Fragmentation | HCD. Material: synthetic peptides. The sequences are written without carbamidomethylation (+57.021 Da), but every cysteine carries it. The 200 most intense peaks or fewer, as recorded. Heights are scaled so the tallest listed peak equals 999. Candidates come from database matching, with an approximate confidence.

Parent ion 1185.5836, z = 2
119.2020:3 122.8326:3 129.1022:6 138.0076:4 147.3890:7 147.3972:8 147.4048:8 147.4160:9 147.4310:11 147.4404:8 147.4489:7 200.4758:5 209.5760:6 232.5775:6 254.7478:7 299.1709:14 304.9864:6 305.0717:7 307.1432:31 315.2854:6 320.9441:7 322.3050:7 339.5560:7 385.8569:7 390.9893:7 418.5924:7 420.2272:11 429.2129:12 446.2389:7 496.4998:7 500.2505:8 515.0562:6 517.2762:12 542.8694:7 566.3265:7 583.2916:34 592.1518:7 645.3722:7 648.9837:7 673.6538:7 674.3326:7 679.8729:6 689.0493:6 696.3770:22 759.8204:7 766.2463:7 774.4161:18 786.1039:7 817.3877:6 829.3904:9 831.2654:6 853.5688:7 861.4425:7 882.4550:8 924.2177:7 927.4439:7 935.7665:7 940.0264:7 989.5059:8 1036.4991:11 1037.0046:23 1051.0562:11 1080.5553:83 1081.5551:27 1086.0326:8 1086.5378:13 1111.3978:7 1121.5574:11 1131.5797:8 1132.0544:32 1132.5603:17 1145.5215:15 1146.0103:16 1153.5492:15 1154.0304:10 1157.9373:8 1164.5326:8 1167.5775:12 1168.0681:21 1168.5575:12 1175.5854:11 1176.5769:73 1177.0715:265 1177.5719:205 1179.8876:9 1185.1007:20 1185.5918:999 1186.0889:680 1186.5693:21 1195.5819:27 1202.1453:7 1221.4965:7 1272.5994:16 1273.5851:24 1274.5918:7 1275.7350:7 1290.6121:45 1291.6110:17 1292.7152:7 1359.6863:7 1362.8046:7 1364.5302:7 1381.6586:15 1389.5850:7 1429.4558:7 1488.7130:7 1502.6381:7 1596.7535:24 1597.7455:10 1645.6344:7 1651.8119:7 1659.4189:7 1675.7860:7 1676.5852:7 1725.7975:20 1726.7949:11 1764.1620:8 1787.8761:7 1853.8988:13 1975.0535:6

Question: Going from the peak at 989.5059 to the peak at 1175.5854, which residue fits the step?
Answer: The gap is 186.0795, which matches tryptophan (W), residue mass 186.0793.

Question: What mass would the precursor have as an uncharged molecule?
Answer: By the relation M = (m/z − 1.00728) × 2, M is 2369.153 Da.

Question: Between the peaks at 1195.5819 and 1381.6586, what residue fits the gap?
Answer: Spacing 186.0767 -> tryptophan (W), residue mass 186.0793.

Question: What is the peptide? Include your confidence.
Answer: QAVFAKESQWDPTWLYLCK, 99%

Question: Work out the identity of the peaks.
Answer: y1-H2O+ at 129.1022, b3+ at 299.1709, y2+ at 307.1432, y3+ at 420.2272, b4-NH3+ at 429.2129, b4+ at 446.2389, b5-NH3+ at 500.2505, b5+ at 517.2762, y4+ at 583.2916, b6+ at 645.3722, y5+ at 696.3770, b7+ at 774.4161, b14-NH3++ at 829.3904, b8+ at 861.4425, y6+ at 882.4550, y14++ at 927.4439, b9+ at 989.5059, y16++ at 1036.4991, y16++ isotope at 1037.0046, y8+ at 1080.5553, y8+ isotope at 1081.5551, y17++ at 1086.0326, y17++ isotope at 1086.5378, y18++ at 1121.5574, b10+ at 1175.5854, precursor-H2O++ at 1176.5769, precursor-NH3++ at 1177.0715, precursor-NH3++ isotope at 1177.5719, y9+ at 1195.5819, b11-H2O+ at 1272.5994, b11-NH3+ at 1273.5851, b11-NH3+ isotope at 1274.5918, b11+ at 1290.6121, b11+ isotope at 1291.6110, y10+ at 1381.6586, b13+ at 1488.7130, y12+ at 1596.7535, y12+ isotope at 1597.7455, y13+ at 1725.7975, y13+ isotope at 1726.7949, b15+ at 1787.8761, y14+ at 1853.8988

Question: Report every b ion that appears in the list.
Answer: b3, b4, b5, b6, b7, b8, b9, b10, b11, b13 and b15.